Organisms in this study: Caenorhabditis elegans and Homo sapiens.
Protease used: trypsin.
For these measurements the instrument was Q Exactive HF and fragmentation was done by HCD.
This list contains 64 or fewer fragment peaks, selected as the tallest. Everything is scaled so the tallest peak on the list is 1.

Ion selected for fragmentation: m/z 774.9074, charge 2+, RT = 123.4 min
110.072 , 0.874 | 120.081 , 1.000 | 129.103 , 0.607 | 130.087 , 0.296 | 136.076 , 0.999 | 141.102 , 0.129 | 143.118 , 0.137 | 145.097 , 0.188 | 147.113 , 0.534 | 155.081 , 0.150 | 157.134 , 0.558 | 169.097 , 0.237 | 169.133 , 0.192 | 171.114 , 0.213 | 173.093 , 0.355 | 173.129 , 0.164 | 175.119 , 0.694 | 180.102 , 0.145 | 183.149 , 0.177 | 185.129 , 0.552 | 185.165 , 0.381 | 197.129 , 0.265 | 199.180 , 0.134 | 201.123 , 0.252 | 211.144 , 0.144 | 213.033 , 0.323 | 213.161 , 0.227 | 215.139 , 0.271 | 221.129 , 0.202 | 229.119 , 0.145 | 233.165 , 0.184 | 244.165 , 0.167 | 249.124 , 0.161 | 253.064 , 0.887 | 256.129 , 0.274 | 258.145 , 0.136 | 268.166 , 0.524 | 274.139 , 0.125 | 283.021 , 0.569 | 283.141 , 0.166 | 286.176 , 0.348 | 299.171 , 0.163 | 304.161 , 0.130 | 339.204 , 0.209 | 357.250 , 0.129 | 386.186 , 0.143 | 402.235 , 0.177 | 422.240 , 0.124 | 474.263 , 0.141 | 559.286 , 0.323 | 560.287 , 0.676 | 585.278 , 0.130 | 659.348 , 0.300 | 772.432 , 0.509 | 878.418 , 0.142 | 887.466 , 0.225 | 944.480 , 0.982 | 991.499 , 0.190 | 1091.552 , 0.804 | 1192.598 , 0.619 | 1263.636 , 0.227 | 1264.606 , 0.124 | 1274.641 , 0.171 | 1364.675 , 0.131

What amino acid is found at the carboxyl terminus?
R, that is, arginine.

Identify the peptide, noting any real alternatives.
ALTATFGDLNAAVER 0.99

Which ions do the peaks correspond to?
Imm-F at 120.08; a2 at 157.13; y1 at 175.12; b2 at 185.13; int(TAT-H2O) at 256.13; b3-H2O at 268.17; int(TAT) at 274.14; b3 at 286.18; int(LNA) at 299.17; y2 at 304.16; b4-H2O at 339.20; y4 at 474.26; y6 at 659.35; y7 at 772.43; y8 at 887.47; y9 at 944.48; y10 at 1091.55; y11 at 1192.60; y12 at 1263.64; y13 at 1364.68

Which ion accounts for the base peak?
m/z 120.081, ion Imm-F, the immonium ion of phenylalanine.

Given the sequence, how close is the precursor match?
m/z calculated: 774.9045. Resulting error: +3.8 ppm.

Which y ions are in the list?
y1, y2, y4, y6, y7, y8, y9, y10, y11, y12 and y13.

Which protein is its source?
Ubiquilin (ubql-1, G5EFF7, Caenorhabditis elegans), residues 483 to 497.